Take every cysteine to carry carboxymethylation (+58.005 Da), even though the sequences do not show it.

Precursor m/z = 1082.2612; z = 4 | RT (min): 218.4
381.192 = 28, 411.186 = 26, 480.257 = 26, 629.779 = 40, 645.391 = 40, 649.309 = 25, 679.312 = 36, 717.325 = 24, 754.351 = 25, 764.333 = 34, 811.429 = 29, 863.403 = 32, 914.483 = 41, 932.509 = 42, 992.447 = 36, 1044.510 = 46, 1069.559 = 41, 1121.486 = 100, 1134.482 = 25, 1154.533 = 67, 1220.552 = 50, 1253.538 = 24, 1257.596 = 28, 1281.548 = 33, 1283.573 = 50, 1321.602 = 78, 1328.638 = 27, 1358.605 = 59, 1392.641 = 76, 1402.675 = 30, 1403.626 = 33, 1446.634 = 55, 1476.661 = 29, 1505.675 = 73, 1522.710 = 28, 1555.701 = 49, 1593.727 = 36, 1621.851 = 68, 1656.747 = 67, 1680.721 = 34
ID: QIADFM(+15.99)ASTSHAVFPTSSMNVSM(+15.99)MTPINDLHTADSLNLAK, probability 35%; alternatively QIADFM(+15.99)ASTSHAVFPTSSMNVSMM(+15.99)TPINDLHTADSLNLAK, probability 25%
Localization is not certain.
Annotated peaks under the best match:
| m/z | ion |
|---|---|
| 645.391 | y6 |
| 932.509 | y9 |
| 1069.559 | y10 |
| 1621.851 | y15 |
| 811.429 | y15(2+) |
| 1044.510 | y19(2+) |
| 1402.675 | y26(2+) |
| 1522.710 | b14 |
| 914.483 | y9-H2O |
| 411.186 | b4-NH3 |
| 629.779 | b12-H2O(2+) |
| 1358.605 | b13-NH3 |
| 679.312 | b13-H2O(2+) |
| 1505.675 | b14-NH3 |
| 1154.533 | b22-H2O(2+) |

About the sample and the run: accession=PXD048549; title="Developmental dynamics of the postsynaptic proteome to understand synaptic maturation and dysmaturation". The study's record names Callithrix jacchus and Mus musculus. The study tracks how the protein composition of the postsynaptic density changes during brain development in mice (2 to 12 weeks) and common marmosets (0 to 24 months) using label-free proteomics of purified postsynaptic density fractions. This dataset holds a single marmoset brain run, so it supports no within-dataset comparison. Protease used: trypsin. MS/MS on Q Exactive HF-X, fragmentation by HCD.